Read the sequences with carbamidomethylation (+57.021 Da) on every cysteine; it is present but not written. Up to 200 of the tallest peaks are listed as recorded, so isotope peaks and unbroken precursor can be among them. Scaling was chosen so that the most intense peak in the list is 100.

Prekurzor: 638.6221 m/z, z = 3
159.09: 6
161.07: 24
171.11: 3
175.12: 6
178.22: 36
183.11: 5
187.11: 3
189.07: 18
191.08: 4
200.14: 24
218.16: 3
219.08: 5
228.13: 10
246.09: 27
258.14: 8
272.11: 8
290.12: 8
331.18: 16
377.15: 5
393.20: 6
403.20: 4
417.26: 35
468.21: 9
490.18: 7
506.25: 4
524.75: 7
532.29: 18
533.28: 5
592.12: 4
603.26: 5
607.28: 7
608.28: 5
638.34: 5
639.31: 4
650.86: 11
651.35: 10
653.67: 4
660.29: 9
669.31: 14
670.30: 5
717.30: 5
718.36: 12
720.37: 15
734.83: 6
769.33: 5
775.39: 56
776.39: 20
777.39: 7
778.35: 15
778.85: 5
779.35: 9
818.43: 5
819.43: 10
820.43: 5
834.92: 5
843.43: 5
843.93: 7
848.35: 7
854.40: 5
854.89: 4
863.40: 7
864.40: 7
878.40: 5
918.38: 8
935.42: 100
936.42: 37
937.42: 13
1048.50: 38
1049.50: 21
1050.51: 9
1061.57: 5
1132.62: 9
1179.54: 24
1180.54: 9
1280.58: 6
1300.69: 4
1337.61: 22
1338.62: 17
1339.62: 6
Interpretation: GMGLSMGTMICGWDK(+114.04)R
Chance of being right: 99%
Modifications: a diglycine remnant of ubiquitin on K15 | Calculated mass: 1912.8416 Da | Precursor error: +1.5 ppm | Backbone bonds with an ion: 14 of 15 | Order not shown by the fragments: G1-M2
Ions assigned: 935.42: y6, 775.39: y5, 1048.50: y7, 936.42: y6 isotope, 417.26: y2, 246.09: b3, 161.07: a2, 1179.54: y8, 1337.61: y10, 1049.50: y7 isotope, 776.39: y5 isotope, 532.29: y3, 189.07: b2, 1338.62: y10 isotope, 778.35: y12^2, 669.31: y10^2, 937.42: y6 2nd isotope, 718.36: y4, 1050.51: y7 2nd isotope, 1180.54: y8 isotope, 468.21: y6^2, 779.35: y12^2 2nd isotope, 290.12: int MGT, 258.14: int GLS, 272.11: int MGT-H2O, 848.35: b9-H2O, 524.75: y7^2, 863.40: y14^2, 777.39: y5 2nd isotope, 1280.58: y9, 175.12: y1, 734.83: y11^2, 1339.62: y10 2nd isotope, 159.09: imm W, 778.85: y12^2 isotope, 717.30: b8-H2O, 377.15: int SMGT, 854.40: y14-H2O^2, 854.89: y14-NH3^2, 403.20: int GTMI, 171.11: int GL

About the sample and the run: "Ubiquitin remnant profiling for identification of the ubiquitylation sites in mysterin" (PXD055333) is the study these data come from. Derived from Homo sapiens. The sample: strain: HEK293T; material: cells; genotype: mysterin wild type overexpression; extract: K-ε-GG ubiquitin remnant peptide enrichment. Proteolysis: trypsin. MS/MS on Orbitrap Fusion Lumos, fragmentation by HCD.